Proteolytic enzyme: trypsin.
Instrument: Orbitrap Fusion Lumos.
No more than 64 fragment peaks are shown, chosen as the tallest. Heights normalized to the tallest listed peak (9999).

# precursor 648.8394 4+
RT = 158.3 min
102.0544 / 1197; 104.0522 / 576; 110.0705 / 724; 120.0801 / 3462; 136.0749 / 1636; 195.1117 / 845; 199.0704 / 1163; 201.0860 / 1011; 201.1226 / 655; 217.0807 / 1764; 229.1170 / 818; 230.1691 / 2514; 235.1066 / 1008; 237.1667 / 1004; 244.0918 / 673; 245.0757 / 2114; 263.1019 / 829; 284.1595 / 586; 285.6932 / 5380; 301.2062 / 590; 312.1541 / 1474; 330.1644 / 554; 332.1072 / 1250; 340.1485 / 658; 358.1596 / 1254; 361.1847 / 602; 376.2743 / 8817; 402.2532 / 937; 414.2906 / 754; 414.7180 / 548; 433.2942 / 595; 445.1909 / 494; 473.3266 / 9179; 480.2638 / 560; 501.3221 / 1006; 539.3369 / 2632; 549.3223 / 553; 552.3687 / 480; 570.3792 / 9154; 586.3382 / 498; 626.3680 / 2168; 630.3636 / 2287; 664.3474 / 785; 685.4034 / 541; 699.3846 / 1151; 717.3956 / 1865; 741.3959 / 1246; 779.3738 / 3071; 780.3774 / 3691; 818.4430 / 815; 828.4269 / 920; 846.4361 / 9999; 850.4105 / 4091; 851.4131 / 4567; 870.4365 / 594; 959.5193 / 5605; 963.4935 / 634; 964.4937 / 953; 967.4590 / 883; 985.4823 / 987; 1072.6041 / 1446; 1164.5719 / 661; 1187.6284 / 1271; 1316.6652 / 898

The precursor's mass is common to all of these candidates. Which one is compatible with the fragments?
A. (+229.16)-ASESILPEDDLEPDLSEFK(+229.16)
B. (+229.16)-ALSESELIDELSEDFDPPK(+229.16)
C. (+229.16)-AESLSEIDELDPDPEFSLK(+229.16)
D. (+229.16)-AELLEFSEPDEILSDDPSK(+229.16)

Answer: B

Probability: 99%
Peak identities: [(376.2743, "y1+"), (473.3266, "y2+"), (237.1667, "y2++"), (570.3792, "y3+"), (285.6932, "y3++"), (685.4034, "y4+"), (301.2062, "b1+"), (414.2906, "b2+"), (501.3221, "b3+"), (630.3636, "b4+"), (717.3956, "b5+"), (846.4361, "b6+"), (959.5193, "b7+"), (1072.6041, "b8+"), (1187.6284, "b9+"), (1316.6652, "b10+"), (552.3687, "y3-H2O+"), (699.3846, "b5-H2O+"), (828.4269, "b6-H2O+"), (818.4430, "a6+"), (195.1117, "internal PP"), (199.0704, "internal SE-H2O"), (201.1226, "internal LS"), (217.0807, "internal SE"), (229.1170, "internal ID"), (235.1066, "internal DF-CO"), (245.0757, "internal DE"), (263.1019, "internal DF"), (312.1541, "internal LSE-H2O"), (330.1644, "internal LSE"), (332.1072, "internal SED"), (340.1485, "internal IDE-H2O"), (358.1596, "internal IDE"), (445.1909, "internal DELS"), (102.0544, "imm. E"), (120.0801, "imm. F"), (230.1691, "intact tag")]